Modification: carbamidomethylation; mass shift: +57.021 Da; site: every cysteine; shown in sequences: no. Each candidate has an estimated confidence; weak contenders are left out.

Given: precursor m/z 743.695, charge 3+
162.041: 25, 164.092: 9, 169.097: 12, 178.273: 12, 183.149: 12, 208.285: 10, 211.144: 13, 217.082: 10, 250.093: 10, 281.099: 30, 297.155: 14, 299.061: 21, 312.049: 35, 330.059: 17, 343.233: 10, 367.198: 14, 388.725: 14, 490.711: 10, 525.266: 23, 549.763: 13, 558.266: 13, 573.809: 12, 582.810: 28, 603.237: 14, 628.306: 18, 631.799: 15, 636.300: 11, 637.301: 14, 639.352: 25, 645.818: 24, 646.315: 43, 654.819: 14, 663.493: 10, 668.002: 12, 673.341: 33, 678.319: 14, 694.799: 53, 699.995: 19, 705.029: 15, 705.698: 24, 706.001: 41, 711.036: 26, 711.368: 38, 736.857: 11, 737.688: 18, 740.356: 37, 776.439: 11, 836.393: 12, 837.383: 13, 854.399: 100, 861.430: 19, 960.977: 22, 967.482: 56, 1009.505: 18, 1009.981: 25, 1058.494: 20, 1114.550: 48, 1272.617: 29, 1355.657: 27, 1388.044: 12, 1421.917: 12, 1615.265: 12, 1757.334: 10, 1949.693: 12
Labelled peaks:
  367.198 y3 +GYK
  525.266 y5 +GT
  740.356 y7 +SQ
  854.399 y8 +N
  967.482 y9 +I
  1114.550 y10 +F
  1272.617 y12 +GT
  1058.494 y19++
  706.001 y19+++
  211.144 b2 +IP
  776.439 b7
  388.725 b7++
  558.266 b10++ +T[Phospho]GT
  631.799 b11++ +F
  636.300 y6-NH3
  836.393 y8-H2O
  628.306 y12-NH3++
  1355.657 y13-H3PO4
  861.430 y16-H3PO4++
  960.977 y18-H3PO4++
  1009.505 y19-H3PO4++
  582.810 b11-H3PO4++
  639.352 b12-H3PO4++
  183.149 a2
  711.036 prec-H3PO4+++
  737.688 prec-H2O+++
  169.097 int. PA
  297.155 int. PAQ
  711.368 prec-H3PO4+++ M+1
Leading candidate: IPAQHTKT[Phospho]GTFINSQGTGYK, 0.90; alternatively IPAQHT[Phospho]KTGTFINSQGTGYK, 0.05
Too few site-determining ions to place the modification firmly.
Monoisotopic mass: 2228.0627 Da
Explained intensity: 54%
Cleavages seen: 10 of 19

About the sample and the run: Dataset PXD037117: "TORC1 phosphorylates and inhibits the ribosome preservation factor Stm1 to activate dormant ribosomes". Species listed for the study: Saccharomyces cerevisiae and Homo sapiens. Sample details: extract: phosphopeptides (Fe(III)-IMAC enrichment). What were the spectra measured on? Orbitrap Fusion Lumos.